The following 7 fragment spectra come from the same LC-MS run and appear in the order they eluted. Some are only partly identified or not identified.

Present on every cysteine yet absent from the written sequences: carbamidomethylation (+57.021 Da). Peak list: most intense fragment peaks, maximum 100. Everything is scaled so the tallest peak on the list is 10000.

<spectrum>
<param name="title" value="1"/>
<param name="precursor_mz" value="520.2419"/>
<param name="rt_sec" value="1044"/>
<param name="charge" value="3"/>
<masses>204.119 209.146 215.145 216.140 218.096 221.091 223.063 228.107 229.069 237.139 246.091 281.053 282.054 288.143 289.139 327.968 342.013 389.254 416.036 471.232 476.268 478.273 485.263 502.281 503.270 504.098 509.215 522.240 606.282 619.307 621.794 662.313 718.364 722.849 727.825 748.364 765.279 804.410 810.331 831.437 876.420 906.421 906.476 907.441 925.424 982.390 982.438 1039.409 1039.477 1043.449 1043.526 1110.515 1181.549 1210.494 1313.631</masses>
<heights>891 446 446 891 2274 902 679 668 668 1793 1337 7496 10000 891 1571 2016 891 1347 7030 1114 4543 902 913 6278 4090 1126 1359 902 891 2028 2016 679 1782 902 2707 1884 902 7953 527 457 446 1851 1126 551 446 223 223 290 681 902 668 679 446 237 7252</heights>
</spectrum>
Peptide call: NMAAQHGMVDDGKGK
Est. probability: 99%
Fragment matches:
a2+	218.096
b2+	246.091
y4+	389.254
y6+	619.307
y12++	621.794
y7+	718.364
y14++	722.849
y9+	906.421
y13+	1313.631

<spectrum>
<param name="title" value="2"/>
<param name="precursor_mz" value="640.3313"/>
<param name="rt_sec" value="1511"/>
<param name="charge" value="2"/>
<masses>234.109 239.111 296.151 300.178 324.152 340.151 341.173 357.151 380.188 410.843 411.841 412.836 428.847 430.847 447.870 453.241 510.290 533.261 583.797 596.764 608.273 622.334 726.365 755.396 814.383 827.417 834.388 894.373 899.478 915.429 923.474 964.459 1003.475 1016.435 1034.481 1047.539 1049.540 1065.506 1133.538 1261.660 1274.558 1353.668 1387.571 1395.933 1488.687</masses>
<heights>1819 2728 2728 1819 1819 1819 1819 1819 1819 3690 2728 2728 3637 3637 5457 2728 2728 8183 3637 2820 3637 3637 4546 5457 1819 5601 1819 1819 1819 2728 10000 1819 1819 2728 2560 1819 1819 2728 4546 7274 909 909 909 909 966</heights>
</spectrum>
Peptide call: LTTHTDTYTVK
Est. probability: 99%
Fragment matches:
b4+	453.241
y4+	510.290
y9++	533.261
y10++	583.797
y6+	726.365
y7+	827.417
b8-H2O+	915.429
y8+	964.459
b9+	1034.481
y9+	1065.506
b10+	1133.538

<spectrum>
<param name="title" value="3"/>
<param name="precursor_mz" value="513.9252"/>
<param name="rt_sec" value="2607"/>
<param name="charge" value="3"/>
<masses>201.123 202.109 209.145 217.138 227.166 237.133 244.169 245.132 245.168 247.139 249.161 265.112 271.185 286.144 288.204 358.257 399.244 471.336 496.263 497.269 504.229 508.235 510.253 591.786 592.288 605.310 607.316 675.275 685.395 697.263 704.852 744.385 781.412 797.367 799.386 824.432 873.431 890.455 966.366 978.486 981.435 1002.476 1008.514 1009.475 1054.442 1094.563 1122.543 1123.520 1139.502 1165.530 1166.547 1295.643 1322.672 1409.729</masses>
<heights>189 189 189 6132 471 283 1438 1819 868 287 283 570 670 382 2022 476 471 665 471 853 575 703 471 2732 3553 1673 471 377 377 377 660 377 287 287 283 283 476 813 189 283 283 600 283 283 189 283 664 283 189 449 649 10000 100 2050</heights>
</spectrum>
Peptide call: MIIYEERPTTMR
Est. probability: 90%
Fragment matches:
a2+	217.138
b2+	245.132
y8++	510.253
y9++	591.786
y9++ isotope	592.288
y5+	605.310
y6-NH3+	744.385
y7-NH3+	873.431
y7+	890.455
y8-NH3+	1002.476
y9-NH3+	1165.530
y10+	1295.643

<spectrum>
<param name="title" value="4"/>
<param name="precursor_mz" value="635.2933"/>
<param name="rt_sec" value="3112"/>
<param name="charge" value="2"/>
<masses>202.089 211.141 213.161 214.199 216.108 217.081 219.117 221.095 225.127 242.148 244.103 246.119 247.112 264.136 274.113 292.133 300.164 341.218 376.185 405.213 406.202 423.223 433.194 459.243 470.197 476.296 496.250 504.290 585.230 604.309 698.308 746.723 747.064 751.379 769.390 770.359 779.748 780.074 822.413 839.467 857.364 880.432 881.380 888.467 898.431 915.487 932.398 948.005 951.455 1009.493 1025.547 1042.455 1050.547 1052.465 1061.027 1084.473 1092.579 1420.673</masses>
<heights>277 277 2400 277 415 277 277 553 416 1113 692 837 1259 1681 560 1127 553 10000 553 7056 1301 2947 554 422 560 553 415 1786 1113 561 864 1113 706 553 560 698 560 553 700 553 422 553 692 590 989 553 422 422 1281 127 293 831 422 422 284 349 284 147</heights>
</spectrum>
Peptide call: NLIYENM[+15.9949]DNK
Est. probability: 80%
Other candidates: other, 20%
Fragment matches:
b3+	341.218
y3+	376.185
b4+	504.290
y8+	1042.455

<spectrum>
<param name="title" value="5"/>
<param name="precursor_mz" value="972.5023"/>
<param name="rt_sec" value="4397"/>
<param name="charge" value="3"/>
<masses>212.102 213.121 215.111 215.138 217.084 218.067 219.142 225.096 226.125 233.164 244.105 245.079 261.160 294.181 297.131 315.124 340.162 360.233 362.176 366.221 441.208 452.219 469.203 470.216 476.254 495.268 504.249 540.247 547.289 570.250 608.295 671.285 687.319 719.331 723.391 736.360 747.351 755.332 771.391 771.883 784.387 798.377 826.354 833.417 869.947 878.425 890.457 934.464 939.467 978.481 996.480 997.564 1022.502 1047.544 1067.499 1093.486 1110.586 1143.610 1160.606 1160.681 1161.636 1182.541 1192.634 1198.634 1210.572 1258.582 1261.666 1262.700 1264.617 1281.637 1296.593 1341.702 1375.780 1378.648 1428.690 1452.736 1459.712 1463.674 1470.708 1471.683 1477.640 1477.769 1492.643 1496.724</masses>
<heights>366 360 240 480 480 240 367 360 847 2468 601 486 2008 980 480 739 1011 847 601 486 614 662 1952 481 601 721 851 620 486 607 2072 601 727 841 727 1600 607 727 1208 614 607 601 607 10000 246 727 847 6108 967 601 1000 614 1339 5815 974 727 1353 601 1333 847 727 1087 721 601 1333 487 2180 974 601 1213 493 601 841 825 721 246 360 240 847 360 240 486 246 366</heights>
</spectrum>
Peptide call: LFVDAGLGSHLSGSEALTILTPQNEAFK
Est. probability: 90%
Fragment matches:
int LT	215.138
int SH	225.096
a2+	233.164
b2+	261.160
y2+	294.181
int PQN	340.162
b3+	360.233
int TPQN	441.208
int PQNE	469.203
y4-H2O+	476.254
y5+	608.295
y6-NH3+	719.331
y13++	723.391
y6+	736.360
b16++	771.391
y7+	833.417
y8+	934.464
y9+	1047.544
b11+	1110.586
y10-NH3+	1143.610
y11+	1261.666
b14+	1341.702
b15-H2O+	1452.736
b15+	1470.708

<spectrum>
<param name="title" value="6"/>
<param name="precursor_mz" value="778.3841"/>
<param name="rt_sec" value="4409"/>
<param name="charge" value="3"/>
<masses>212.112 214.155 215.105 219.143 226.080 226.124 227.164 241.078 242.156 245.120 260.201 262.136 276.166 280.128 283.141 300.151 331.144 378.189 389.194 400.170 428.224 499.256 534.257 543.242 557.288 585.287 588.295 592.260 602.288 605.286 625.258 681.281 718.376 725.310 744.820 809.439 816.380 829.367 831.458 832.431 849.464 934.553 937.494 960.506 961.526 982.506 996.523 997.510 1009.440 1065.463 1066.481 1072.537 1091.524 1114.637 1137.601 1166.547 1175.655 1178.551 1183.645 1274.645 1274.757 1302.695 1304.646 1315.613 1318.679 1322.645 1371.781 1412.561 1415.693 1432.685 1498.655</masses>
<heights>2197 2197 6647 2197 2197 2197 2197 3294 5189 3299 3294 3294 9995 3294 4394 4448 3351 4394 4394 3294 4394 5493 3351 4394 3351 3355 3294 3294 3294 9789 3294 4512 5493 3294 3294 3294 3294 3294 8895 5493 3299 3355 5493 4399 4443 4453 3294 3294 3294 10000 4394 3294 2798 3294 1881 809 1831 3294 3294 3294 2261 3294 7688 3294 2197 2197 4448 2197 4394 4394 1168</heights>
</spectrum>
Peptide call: DVSTLSAQVQDTQELLAEETR
Est. probability: 90%
Fragment matches:
b2+	215.105
y2+	276.166
y4+	534.257
b6-H2O+	585.287
y5+	605.286
y6+	718.376
y7+	831.458
y8+	960.506
y11+	1304.646
y12+	1432.685

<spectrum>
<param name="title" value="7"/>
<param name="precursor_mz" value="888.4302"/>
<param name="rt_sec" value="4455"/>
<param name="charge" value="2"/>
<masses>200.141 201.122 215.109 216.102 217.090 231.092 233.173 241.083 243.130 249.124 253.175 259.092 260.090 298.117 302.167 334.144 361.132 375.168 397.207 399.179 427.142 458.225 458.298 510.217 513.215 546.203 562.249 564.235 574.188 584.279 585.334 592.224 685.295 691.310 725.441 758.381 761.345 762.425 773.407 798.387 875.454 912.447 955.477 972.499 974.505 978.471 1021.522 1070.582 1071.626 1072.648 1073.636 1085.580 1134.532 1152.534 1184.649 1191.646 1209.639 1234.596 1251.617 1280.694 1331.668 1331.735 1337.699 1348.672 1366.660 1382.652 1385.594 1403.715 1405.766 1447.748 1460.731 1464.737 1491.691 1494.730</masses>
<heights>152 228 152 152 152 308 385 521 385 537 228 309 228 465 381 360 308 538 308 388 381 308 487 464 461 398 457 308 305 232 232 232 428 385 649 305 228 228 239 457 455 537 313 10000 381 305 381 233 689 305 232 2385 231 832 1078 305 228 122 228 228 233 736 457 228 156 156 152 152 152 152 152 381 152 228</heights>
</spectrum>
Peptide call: EEGEFVIPGYGYFIR
Est. probability: 99%
Fragment matches:
b2-H2O+	241.083
b2+	259.092
int PGYG	375.168
b4-H2O+	427.142
a5+	564.235
b5+	592.224
int PGYGYF	685.295
y7+	875.454
y8-NH3+	955.477
y8+	972.499
y9+	1085.580
y10+	1184.649
y11+	1331.735
y12+	1460.731

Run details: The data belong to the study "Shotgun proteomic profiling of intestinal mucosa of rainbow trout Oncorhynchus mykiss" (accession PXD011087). The sample material stems from Oncorhynchus mykiss. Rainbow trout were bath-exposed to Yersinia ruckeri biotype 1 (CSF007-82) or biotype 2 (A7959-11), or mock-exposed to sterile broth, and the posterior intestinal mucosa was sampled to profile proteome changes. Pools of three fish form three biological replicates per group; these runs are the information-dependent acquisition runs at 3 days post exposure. Recorded for this sample: material: posterior intestinal mucosa; treatment: mock exposure (sterile tryptic soya broth); time: 3 days post exposure; extract: FASP tryptic digest. The peptides result from digestion with trypsin. The instrument used was TripleTOF 5600.